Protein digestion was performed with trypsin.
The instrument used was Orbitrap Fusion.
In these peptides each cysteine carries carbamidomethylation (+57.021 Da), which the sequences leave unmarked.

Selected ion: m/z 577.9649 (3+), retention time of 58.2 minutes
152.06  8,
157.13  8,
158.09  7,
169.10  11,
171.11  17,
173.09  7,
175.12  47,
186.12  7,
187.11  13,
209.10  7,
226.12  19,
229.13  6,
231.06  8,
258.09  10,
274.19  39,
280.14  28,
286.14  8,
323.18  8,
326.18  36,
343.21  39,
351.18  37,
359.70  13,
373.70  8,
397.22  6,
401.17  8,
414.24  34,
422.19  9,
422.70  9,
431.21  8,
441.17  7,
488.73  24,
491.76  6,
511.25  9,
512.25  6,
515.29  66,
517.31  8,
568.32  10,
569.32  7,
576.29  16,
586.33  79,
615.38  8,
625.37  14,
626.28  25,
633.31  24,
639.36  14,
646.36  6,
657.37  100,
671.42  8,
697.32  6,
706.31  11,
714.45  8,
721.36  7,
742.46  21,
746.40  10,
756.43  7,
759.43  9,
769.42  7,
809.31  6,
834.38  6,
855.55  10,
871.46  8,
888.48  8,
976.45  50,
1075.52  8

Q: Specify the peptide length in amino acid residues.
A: Peptide length = 18 residues.

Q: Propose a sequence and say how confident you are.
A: AAHAPQGLDDVAATAPAR (99%)

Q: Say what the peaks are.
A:
y1 175.12
y3 343.21
y4 414.24
y5 515.29
y6 586.33
y7 657.37
y8 756.43
y9 871.46
b3 280.14
b4 351.18
b6 576.29
b7 633.31
b8 746.40
b8++ 373.70
b9++ 431.21
b10 976.45
b10++ 488.73
b11 1075.52
y1-NH3 158.09
y2-NH3 229.13
y3-NH3 326.18
y4-NH3 397.22
y6-H2O 568.32
y7-H2O 639.36
b9-NH3++ 422.70
a4 323.18
int AP 169.10
int GL 171.11
int AT 173.09
int AH 209.10
int PQ 226.12
int DD 231.06
int GLD 286.14
int GLDD 401.17
int PQGLD 511.25
int PQGLDD 626.28

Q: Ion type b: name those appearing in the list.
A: b3, b4, b6, b7, b8, b9, b10 and b11.